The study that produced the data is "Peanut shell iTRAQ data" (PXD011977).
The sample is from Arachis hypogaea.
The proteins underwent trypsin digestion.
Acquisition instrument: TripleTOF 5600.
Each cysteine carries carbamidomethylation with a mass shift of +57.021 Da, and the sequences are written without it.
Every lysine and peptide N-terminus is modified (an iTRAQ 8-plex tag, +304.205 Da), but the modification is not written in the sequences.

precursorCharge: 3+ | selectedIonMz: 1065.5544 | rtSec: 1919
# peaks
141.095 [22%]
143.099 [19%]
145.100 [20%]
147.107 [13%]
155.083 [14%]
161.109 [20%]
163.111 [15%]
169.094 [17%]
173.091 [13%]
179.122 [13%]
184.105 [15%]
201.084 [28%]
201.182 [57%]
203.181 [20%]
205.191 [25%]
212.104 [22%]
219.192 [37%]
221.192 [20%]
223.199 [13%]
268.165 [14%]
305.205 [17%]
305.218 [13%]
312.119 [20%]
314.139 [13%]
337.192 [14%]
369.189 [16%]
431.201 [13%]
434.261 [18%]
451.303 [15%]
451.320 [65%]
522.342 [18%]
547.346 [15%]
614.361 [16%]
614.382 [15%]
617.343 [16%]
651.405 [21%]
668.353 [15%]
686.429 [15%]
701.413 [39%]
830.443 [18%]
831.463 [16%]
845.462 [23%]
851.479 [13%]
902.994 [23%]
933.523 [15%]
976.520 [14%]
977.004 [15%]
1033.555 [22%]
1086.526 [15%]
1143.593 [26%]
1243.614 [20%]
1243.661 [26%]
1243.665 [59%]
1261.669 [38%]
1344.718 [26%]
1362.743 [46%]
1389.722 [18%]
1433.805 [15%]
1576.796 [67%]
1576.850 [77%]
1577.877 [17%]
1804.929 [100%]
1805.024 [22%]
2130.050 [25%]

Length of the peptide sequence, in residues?
The peptide is 22 residues long.

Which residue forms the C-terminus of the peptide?
Lysine, written K.

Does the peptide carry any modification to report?
No, there is none to report.

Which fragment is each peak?
451.320: y1
614.382: y2
701.413: y3
830.443: y4
1243.661: y8
434.261: b1
547.346: b2
1261.669: b8
1362.743: b9
1576.850: b11
845.462: b12++
1804.929: b13
902.994: b13++
976.520: b14++
686.429: b3-NH3
1243.665: b8-H2O
1344.718: b9-H2O

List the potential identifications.
EIRPGEFQTVDIDFPNTTESYK (secure)

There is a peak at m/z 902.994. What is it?
m/z 902.994, ion b13++, the first 13 residues (EIRPGEFQTVDID), charge 2+.